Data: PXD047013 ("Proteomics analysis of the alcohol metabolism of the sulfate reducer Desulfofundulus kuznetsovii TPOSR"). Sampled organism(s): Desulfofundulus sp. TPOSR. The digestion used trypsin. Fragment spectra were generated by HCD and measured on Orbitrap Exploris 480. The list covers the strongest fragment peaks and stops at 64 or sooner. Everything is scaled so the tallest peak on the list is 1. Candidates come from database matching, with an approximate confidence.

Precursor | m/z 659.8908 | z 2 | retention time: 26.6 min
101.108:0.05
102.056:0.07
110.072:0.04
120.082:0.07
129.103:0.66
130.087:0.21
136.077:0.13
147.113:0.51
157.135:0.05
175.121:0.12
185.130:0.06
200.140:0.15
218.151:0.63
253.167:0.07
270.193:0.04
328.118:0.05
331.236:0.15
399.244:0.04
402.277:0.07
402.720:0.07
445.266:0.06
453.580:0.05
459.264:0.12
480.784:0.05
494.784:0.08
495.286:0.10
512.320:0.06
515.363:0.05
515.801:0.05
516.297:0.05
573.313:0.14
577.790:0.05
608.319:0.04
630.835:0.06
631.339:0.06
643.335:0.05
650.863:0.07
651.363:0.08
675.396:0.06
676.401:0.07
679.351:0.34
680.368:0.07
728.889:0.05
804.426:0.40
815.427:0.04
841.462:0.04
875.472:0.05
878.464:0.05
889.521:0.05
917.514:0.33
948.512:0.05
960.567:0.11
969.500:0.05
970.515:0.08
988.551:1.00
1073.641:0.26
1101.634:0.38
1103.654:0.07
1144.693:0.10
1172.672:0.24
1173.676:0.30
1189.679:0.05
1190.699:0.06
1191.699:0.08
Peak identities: 147.113 y1 +K, 218.151 y2 +A, 331.236 y3 +I, 402.277 y4 +A, 515.363 y5 +L, 270.193 b2 +IR, 399.244 b3 +E, 512.320 b4 +I, 675.396 b5 +Y, 804.426 b6 +E, 402.720 b6++, 917.514 b7 +L, 459.264 b7++, 988.551 b8 +A, 494.784 b8++, 1101.634 b9 +I, 1172.672 b10 +A, 129.103 y1-H2O, 130.087 y1-NH3, 200.140 y2-H2O, 516.297 y9-H2O++, 253.167 b2-NH3, 495.286 b4-NH3, 889.521 a7, 1073.641 a9, 157.135 internal-LA-CO, 185.130 internal-LA, 101.108 Imm-K, 102.056 Imm-E, 136.077 Imm-Y, 1173.676 b10 isotope
Best match: IREIYELAIAK (almost certain)
PTMs: none
Calculated monoisotopic mass: 1317.7656 Da
Mass error: +1.1 ppm
Matched intensity: 73%
Backbone bonds with an ion: 9 of 10
Protein match: Putative GTP cyclohydrolase 1 type 2, NIF3 family (SAMN02745219_01371, A0A1M6F5F7)